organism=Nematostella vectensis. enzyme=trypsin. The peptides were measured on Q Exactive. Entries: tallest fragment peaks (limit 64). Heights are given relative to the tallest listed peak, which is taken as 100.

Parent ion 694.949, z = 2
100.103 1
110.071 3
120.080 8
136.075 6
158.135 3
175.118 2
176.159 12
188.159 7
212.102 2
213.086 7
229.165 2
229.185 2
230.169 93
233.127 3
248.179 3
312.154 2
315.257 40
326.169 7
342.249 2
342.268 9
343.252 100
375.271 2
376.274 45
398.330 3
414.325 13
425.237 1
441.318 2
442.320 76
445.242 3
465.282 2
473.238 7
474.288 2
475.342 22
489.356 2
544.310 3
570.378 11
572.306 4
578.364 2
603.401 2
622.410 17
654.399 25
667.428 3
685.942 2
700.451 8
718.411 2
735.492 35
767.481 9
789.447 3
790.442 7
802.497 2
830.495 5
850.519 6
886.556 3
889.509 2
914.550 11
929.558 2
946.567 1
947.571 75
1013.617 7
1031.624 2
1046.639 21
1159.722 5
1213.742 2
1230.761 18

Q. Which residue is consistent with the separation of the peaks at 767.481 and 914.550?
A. The spacing comes out at 147.069. That corresponds to phenylalanine (F), residue mass 147.068.

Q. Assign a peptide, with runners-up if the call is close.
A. [TMT6plex]-IVPDLFVK[TMT6plex]
ID confidence: 99%

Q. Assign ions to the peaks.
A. 376.274 (y1+ +K[TMT6plex]); 475.342 (y2+ +V); 622.410 (y3+ +F); 735.492 (y4+ +L); 850.519 (y5+ +D); 947.571 (y6+ +P); 474.288 (y6++); 1046.639 (y7+ +V); 343.252 (b1+ +[TMT6plex]-I); 442.320 (b2+ +V); 654.399 (b4+ +PD); 767.481 (b5+ +L); 914.550 (b6+ +F); 1013.617 (b7+ +V); 929.558 (y6-H2O+); 465.282 (y6-H2O++); 315.257 (a1+); 414.325 (a2+); 886.556 (a6+); 685.942 (prec-H2O++); 213.086 (int PD); 312.154 (int VPD); 326.169 (int PDL); 425.237 (int VPDL); 473.238 (int PDLF); 572.306 (int PDLFV); 120.080 (immonium F); 230.169 (cleaved tag)